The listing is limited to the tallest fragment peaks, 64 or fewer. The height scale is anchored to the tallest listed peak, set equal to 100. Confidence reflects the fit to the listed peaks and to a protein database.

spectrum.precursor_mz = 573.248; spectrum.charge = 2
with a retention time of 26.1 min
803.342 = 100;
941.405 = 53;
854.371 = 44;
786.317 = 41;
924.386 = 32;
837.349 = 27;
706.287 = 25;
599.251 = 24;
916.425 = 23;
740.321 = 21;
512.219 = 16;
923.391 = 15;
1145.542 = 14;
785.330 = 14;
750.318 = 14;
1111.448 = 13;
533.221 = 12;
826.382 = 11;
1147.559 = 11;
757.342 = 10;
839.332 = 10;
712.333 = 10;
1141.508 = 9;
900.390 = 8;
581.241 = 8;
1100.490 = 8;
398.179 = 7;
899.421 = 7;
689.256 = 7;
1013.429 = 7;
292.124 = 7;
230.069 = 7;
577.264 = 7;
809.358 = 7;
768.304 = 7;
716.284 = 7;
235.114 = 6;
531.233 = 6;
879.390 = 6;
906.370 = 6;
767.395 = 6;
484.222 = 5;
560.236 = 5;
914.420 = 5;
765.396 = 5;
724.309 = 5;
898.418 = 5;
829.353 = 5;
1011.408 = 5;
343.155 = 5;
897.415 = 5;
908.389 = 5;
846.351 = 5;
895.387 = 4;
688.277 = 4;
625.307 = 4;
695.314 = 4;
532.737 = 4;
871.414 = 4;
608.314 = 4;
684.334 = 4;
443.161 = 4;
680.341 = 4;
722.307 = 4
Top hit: DNLPHYNSW
Probability correct: 99%
Other possibilities: nothing close
Modified residues: none; Taxon: Homo sapiens; Precursor neutral mass: 1144.481 Da
Fragment assignments: b2 at 230.069; internal PH at 235.114; y2 at 292.124; b3 at 343.155; internal PHY at 398.179; internal PHYN at 512.219; b5-NH3 at 560.236; b5 at 577.264; internal PHYNS at 599.251; y5-H2O at 688.277; y5-NH3 at 689.256; y5 at 706.287; a6 at 712.333; b6-H2O at 722.307; b6 at 740.321; y6-H2O at 785.330; y6-NH3 at 786.317; y6 at 803.342; a7 at 826.382; b7-NH3 at 837.349; b7 at 854.371; y7-H2O at 898.418; y7-NH3 at 899.421; y7 at 916.425; b8-H2O at 923.391; b8-NH3 at 924.386; b8 at 941.405; y8-NH3 at 1013.429

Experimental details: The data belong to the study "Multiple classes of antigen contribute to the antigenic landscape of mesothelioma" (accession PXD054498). Species of origin: Homo sapiens. Sample conditions: material: pleural effusion cells; clinical group: epithelioid malignant pleural mesothelioma; extract: HLA class I peptides (W6/32 immunoprecipitation). Protease treatment was omitted before the peptides were measured. Source instrument: Bruker Daltonics timsTOF series.